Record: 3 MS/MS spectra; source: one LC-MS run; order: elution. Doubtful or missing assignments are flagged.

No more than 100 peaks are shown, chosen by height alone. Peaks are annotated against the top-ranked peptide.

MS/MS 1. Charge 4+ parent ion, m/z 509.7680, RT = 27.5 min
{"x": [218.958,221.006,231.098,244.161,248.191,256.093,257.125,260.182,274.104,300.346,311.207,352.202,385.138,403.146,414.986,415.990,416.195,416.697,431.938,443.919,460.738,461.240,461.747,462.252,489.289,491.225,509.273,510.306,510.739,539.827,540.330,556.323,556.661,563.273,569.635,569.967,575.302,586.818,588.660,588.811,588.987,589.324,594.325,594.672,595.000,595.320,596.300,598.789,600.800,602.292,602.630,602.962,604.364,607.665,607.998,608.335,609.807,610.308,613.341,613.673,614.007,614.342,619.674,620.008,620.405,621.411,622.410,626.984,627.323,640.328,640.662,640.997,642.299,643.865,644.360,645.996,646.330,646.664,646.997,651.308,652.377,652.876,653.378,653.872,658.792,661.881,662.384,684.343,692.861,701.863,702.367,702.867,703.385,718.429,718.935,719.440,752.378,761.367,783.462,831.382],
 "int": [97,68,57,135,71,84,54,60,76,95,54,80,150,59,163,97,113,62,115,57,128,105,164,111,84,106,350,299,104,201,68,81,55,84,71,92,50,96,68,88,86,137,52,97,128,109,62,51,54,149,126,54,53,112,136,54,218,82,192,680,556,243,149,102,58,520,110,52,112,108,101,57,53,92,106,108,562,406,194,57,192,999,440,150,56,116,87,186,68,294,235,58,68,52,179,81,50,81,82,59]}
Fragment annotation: 256.093: int(GDT-H2O), 274.104: int(GDT), 311.207: y5(2+), 403.146: int(GDTE), 539.827: y9-H3PO4(2+), 540.330: y9-H3PO4(2+) M+1, 588.811: y9(2+), 588.987: y14(3+), 589.324: y14(3+) M+1, 621.411: y5, 622.410: y5 M+1, 627.323: y15(3+), 646.330: y16(3+), 646.664: y16(3+) M+1, 646.997: y16(3+) M+2, 652.876: y11-H3PO4(2+), 653.378: y11-H3PO4(2+) M+1, 692.861: y11-H2O(2+), 701.863: y11(2+), 702.367: y11(2+) M+1, 702.867: y11(2+) M+2, 718.935: y12-H3PO4(2+), 719.440: y12-H3PO4(2+) M+1, 783.462: y13-H3PO4(2+)
Rank 1: VGDTEK(+4)PEPER(+6)S(ph)PPNR(+6)K(+4)
Reliability: 99%
Bond coverage: 6 of 16
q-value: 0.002
Protein's organism: Homo sapiens

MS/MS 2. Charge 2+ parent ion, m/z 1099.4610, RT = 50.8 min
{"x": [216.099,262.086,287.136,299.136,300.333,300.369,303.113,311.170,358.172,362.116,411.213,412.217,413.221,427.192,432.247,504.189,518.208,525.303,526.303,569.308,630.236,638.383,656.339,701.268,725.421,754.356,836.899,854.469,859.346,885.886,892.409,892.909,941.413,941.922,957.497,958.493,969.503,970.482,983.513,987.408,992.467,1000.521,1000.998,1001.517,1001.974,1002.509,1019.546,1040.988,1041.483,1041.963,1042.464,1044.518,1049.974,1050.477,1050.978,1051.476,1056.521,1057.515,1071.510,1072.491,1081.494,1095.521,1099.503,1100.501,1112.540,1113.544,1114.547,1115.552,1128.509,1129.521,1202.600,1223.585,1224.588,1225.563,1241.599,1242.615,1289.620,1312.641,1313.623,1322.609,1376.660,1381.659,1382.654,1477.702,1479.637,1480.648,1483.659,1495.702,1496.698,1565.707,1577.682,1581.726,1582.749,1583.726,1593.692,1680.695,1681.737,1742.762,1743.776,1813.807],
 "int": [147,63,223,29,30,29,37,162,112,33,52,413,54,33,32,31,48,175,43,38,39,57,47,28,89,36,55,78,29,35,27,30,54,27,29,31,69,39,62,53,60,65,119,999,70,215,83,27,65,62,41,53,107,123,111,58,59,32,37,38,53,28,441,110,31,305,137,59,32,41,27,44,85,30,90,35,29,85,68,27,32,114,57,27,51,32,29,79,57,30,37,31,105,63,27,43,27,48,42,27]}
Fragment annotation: 311.170: b3-H3PO4, 432.247: y4, 569.308: y5, 656.339: y6, 885.886: y18-H2O(2+), 957.497: y9, 958.493: y9 M+1, 1044.518: y10, 1049.974: p-H3PO4(2+), 1050.477: p-H3PO4(2+) M+1, 1050.978: p-H3PO4(2+) M+2, 1051.476: p-H3PO4(2+) M+3, 1202.600: y12, 1289.620: y13, 1376.660: y14, 1477.702: y15
Rank 1: S(ph)IQGSS(ph)TSSSASSTLSHGEVK selected as M+1
Reliability: 40%
Close rivals: S(ph)IQGS(ph)STSSSASSTLSHGEVK selected as M+1, 30%; SIQGS(ph)S(ph)TSSSASSTLSHGEVK selected as M+1, 10%; another sequence or form, 20%
Positional isomers that this scan does not fully resolve.
Protein's organism: Homo sapiens

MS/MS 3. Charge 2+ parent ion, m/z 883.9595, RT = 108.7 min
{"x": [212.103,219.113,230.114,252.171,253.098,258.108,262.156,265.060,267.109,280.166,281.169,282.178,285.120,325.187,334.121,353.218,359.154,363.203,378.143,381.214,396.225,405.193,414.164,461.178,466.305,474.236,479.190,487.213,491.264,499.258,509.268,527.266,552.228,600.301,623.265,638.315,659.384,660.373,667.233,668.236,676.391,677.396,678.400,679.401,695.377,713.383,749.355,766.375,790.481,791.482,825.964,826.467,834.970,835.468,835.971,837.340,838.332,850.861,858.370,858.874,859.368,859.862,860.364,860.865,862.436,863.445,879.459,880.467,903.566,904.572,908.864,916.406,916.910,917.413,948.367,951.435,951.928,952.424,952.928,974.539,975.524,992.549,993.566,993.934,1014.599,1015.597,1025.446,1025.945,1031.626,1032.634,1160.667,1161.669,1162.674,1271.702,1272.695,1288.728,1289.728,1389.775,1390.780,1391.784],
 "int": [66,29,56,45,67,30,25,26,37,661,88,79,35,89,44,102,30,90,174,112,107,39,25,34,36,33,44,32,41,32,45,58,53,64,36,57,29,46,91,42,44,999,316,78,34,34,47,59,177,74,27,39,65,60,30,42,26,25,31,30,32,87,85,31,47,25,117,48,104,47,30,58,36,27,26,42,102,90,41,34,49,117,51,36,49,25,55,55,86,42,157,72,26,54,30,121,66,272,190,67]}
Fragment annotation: 212.103: int(PN), 230.114: int(TQ), 258.108: int(QE), 265.060: b2, 280.166: b3-H3PO4, 281.169: b3-H3PO4 M+1, 282.178: y2, 325.187: int(IPN), 353.218: y3, 359.154: int(TQE), 378.143: b3, 381.214: b4-H3PO4, 396.225: int(PNLA), 461.178: b4-H2O, 466.305: y4, 479.190: b4, 487.213: int(TQEQ), 527.266: int(PNLAM), 638.315: b6-H3PO4, 660.373: y6-NH3, 677.396: y6, 678.400: y6 M+1, 679.401: y6 M+2, 766.375: b7-H3PO4, 790.481: y7, 791.482: y7 M+1, 834.970: p-H3PO4(2+), 835.468: p-H3PO4(2+) M+1, 835.971: p-H3PO4(2+) M+2, 879.459: b8-H3PO4, 880.467: b8-H3PO4 M+1, 903.566: y8, 904.572: y8 M+1, 992.549: b9-H3PO4, 1014.599: y9-NH3, 1015.597: y9-NH3 M+1, 1031.626: y9, 1032.634: y9 M+1, 1160.667: y10, 1161.669: y10 M+1, 1162.674: y10 M+2, 1271.702: y11-NH3, 1272.695: y11-NH3 M+1, 1288.728: y11, 1289.728: y11 M+1, 1389.775: y12, 1390.780: y12 M+1, 1391.784: y12 M+2
Rank 1: S(ph)PLTQEQLIPNLAMK(+4)
Reliability: 99%
Bond coverage: 11 of 14
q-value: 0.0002
Protein's organism: Homo sapiens

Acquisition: The sample comes from Homo sapiens. Sample details: strain: Jurkat (CD22BBz CAR clone) co-incubated with NALM6; material: cells; time: 15 min co-incubation; extract: phosphopeptides (TiO2 and Fe-NTA enrichment); fraction: high pH fraction 11. Enzyme: trypsin. Fragmentation by HCD; spectra measured on Q Exactive HF-X.